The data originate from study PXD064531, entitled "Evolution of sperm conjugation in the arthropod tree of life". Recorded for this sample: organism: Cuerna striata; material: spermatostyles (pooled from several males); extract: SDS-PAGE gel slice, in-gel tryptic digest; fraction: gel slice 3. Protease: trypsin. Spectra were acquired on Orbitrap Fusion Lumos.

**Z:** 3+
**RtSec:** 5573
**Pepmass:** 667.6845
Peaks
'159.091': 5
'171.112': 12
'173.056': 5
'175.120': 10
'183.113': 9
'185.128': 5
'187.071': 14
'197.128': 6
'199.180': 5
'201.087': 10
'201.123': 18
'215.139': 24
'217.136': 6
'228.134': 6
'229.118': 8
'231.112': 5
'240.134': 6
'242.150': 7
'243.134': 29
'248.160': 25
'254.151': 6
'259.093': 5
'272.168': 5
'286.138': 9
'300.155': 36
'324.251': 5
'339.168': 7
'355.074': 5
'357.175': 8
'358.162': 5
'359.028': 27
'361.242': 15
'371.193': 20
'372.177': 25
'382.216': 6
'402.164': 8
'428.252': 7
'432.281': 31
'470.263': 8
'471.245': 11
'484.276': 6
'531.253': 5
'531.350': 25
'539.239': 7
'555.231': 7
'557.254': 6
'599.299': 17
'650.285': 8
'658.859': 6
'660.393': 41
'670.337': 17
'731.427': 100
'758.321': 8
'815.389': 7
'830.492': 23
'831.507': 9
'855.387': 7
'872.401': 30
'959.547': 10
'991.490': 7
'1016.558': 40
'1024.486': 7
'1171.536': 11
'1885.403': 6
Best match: LEEVQASDLGEVAEVAITK [99%]
Error: +0.2 ppm; Bonds covered: 15 of 18; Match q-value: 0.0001; Protein match: Heat shock protein 60 (g.30881, A0A1B6GGG3); Observed mass: 2000.032 Da
Fragment annotation: 171.11 [int(LG)] | 185.13 [int(AI)] | 187.07 [int(GE)] | 201.09 [int(AE)] | 201.12 [int(EV-CO)] | 215.14 [a2] | 228.13 [int(VQ)] | 229.12 [int(EV)] | 243.13 [b2] | 248.16 [y2] | 259.09 [int(EE)] | 286.14 [int(DLG)] | 300.16 [int(LGE)] | 339.17 [int(EVQ-H2O)] | 357.18 [int(EVQ)] | 358.16 [int(EEV)] | 361.24 [y3] | 371.19 [int(AEVA)] | 372.18 [b3] | 402.16 [int(QASD)] | 432.28 [y4] | 471.25 [b4] | 531.35 [y5] | 599.30 [b5] | 660.39 [y6] | 670.34 [b6] | 731.43 [y7] | 830.49 [y8] | 872.40 [b8] | 959.55 [y9] | 1016.56 [y10] | 1024.49 [b10-H2O] | 1171.54 [b11]